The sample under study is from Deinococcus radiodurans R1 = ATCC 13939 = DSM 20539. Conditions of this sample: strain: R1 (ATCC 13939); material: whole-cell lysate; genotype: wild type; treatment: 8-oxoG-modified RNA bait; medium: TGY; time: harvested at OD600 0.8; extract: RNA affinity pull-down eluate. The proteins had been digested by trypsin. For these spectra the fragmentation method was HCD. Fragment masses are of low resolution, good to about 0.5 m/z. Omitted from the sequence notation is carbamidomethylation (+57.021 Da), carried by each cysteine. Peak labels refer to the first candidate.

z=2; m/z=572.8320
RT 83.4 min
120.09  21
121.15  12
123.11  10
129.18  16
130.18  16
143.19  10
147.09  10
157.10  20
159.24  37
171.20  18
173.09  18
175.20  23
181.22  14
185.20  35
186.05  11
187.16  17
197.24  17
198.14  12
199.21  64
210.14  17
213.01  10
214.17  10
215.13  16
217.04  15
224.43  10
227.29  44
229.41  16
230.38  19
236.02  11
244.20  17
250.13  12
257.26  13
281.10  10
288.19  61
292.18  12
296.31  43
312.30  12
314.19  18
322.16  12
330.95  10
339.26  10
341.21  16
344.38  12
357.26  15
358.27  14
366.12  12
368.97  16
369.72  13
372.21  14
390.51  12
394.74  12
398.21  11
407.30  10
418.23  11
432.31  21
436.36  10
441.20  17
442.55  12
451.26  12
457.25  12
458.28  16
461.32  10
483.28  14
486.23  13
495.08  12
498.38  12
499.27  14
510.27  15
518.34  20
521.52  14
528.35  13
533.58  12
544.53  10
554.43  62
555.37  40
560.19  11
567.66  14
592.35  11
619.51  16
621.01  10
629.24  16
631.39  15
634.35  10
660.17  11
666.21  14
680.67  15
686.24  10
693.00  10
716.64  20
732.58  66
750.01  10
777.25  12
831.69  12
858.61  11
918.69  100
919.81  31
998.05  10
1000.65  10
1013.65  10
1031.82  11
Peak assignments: 175.20 [y1]; 199.21 [a2]; 227.29 [b2]; 288.19 [y2]; 296.31 [b3-H2O]; 314.19 [b3]; 518.34 [y4]; 631.39 [y5]; 732.58 [y6]; 831.69 [y7]; 918.69 [y8]; 919.81 [y8 M+1]; 1031.82 [y9]
First choice: LLSVTLDDLR
ID confidence: 0.99
Monoisotopic mass: 1143.6499 Da | Mass error: -0.4 ppm | Intensity explained: 29% | Backbone bonds with an ion: 8 of 9 | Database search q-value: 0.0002 | Protein's organism: Deinococcus radiodurans | Precursor neutral mass: 1143.649 Da